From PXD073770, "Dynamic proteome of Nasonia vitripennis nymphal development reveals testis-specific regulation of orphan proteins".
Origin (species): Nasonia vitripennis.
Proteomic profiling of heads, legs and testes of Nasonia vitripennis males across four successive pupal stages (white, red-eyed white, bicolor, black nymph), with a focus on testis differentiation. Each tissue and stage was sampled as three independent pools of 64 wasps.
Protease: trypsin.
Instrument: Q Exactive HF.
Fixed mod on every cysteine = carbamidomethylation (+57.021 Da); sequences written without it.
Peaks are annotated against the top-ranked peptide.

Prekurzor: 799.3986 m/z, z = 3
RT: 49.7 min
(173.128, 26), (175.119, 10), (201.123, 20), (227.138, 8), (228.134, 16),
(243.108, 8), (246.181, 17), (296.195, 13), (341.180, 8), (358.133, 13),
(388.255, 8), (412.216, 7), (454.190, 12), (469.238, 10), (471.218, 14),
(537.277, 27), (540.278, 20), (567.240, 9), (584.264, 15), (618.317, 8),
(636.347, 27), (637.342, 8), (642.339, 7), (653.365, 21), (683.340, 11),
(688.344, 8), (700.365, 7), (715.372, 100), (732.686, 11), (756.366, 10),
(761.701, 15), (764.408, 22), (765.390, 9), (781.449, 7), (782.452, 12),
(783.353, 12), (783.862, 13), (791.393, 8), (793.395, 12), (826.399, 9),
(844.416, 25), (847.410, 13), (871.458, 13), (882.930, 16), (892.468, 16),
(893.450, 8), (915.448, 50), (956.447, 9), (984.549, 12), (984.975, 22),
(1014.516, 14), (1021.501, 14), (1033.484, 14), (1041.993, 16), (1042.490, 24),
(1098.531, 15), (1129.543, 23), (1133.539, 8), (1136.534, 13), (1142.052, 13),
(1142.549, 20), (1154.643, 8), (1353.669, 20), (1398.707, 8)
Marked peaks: [(175.119, "y1 +R"), (537.277, "y4 +SQF"), (636.347, "y5 +V"), (764.408, "y6 +Q"), (892.468, "y7 +Q"), (1021.501, "y8 +E"), (1136.534, "y9 +D"), (783.353, "y13++"), (847.410, "y14++ +K"), (882.930, "y15++ +A"), (984.975, "y17++ +GF"), (1041.993, "y18++ +N"), (1098.531, "y19++ +L"), (1142.052, "y20++ +S"), (761.701, "y20+++"), (201.123, "b2 +IS"), (688.344, "b13++"), (1033.484, "y18-NH3++"), (1133.539, "y20-NH3++"), (296.195, "b3-H2O"), (871.458, "b9-NH3"), (173.128, "a2"), (793.395, "precursor-H2O+++"), (1042.490, "y18++ isotope"), (1142.549, "y20++ isotope")]
Candidates: {"ISLNGFAKGEDKDEQQVSQFR": "99%"}
Modifications: none
Formula: C103H162N30O36
Mass error: -1.2 ppm
Share of listed intensity explained: 41%
Backbone bonds with an ion: 14 of 20
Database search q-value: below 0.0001
From protein: Glycine N-methyltransferase (A0A7M6UCS4)
Residues: 223-243
Species: Nasonia vitripennis
Observed mass: 2395.174 Da
Residues whose order the peaks leave open: G5-F6, G9-K12, S18-F20